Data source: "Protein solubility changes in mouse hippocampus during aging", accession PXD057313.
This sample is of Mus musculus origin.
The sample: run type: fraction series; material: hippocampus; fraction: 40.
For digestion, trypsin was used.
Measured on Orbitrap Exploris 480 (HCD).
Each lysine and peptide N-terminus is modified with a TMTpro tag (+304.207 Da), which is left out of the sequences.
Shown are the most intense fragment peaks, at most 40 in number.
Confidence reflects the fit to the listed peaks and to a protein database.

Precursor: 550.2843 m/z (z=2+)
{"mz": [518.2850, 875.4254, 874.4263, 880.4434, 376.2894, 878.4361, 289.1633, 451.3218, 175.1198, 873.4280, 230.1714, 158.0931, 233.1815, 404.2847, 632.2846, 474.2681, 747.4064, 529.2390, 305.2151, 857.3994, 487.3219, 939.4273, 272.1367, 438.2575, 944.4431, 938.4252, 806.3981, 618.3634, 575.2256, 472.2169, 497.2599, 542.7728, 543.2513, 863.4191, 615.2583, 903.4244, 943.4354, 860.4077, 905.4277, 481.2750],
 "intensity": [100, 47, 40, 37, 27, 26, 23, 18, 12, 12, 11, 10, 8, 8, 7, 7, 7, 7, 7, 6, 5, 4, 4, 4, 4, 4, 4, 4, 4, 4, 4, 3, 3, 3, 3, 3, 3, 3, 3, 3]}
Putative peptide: VM[Oxidation]MEGGR
Certainty: low
Other contenders: VMM[Oxidation]EGGR (low)
Source protein: Polyadenylate-binding protein 1 (Pabpc1, P29341)
Residues: 325-331
Annotation, assuming the first: 518.29 parent-CH4SO(2+); 376.29 a1; 289.16 y3; 175.12 y1; 158.09 y1-NH3; 404.28 b1; 632.28 y6-CH4SO; 747.41 b4-CH4SO; 305.22 tag ion; 487.32 b2-CH4SO; 272.14 y3-NH3; 618.36 b3-CH4SO